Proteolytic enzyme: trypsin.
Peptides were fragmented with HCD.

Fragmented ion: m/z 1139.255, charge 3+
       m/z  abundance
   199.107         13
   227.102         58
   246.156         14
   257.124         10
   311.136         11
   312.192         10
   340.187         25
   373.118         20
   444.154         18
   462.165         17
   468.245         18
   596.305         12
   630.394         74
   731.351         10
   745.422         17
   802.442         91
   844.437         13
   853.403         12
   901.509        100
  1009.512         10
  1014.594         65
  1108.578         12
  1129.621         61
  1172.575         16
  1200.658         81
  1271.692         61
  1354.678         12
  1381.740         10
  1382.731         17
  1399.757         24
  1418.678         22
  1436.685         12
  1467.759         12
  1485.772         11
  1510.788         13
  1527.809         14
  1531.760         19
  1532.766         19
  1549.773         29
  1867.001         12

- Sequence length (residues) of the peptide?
  The peptide has 31 residues.

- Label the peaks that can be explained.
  {"199.107": "int. PE-CO", "227.102": "int. PE", "246.156": "y2+", "257.124": "int. QQ", "312.192": "int. TLP", "340.187": "int. LPE", "373.118": "b3-H2O+", "444.154": "b4-H2O+", "462.165": "b4+", "468.245": "int. PEIQ", "596.305": "int. PEIQQ", "630.394": "y6+", "745.422": "y7+", "802.442": "y8+", "901.509": "y9+", "1009.512": "b9+", "1014.594": "y10+", "1108.578": "b10-CH4SO+", "1129.621": "y11+", "1172.575": "b10+", "1200.658": "y12+", "1271.692": "y13+", "1381.740": "y14-H2O+", "1382.731": "y14-NH3+", "1399.757": "y14+", "1418.678": "b12-H2O+", "1436.685": "b12+", "1485.772": "b13-CH4SO+", "1510.788": "y15-NH3+", "1527.809": "y15+", "1531.760": "b13-H2O+", "1532.766": "b13-H2O+ 13C", "1549.773": "b13+", "1867.001": "y18+"}

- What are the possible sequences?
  {"EM(+15.99)NAIILAHYYTLPEIQQAADIVGDSLALAR": "almost certain, 99%"}

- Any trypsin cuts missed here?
  Missed cleavages: none.

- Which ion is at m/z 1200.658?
  The m/z 1200.658 peak is y12+, meaning the last 12 residues (ADIVGDSLALAR), charge 1+.